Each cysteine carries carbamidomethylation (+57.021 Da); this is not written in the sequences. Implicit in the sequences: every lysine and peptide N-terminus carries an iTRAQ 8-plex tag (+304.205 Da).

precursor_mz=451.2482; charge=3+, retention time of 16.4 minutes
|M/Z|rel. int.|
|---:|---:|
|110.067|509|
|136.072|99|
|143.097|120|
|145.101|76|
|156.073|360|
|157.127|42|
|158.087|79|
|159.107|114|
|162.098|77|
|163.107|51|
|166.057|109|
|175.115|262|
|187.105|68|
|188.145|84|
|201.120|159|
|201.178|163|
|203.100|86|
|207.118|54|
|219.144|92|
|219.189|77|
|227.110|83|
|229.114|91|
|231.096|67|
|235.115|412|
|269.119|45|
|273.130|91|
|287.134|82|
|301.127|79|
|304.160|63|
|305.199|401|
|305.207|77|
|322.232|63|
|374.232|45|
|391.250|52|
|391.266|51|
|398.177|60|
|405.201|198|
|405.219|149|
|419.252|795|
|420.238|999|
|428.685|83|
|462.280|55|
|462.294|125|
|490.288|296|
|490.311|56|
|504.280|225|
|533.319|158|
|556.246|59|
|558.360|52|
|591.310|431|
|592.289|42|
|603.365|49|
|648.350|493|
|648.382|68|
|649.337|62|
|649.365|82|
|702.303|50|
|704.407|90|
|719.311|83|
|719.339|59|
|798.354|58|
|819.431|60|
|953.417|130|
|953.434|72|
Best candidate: DIDLSVTER (0.99)
Modified residues: only the fixed ones
Calculated mass: 1350.7298 Da
Mass error: -5.2 ppm
Matched intensity: 27%
Backbone bonds with an ion: 6 of 8
Observed mass: 1350.723 Da
Fragment matches: 420.24 b1+; 648.35 b3+; 591.31 y5+; 504.28 y4+; 533.32 b2+; 704.41 y6+; 287.13 y2-NH3+; 304.16 y2+; 819.43 y7+

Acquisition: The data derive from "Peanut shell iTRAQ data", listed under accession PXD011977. The biological material was derived from Arachis hypogaea. Recorded for this sample: run type: fraction series; material: shell; extract: high-pH reversed-phase peptide fraction; itraq channels: mixed treatment conditions. The digestion used trypsin. Spectra were acquired on TripleTOF 5600.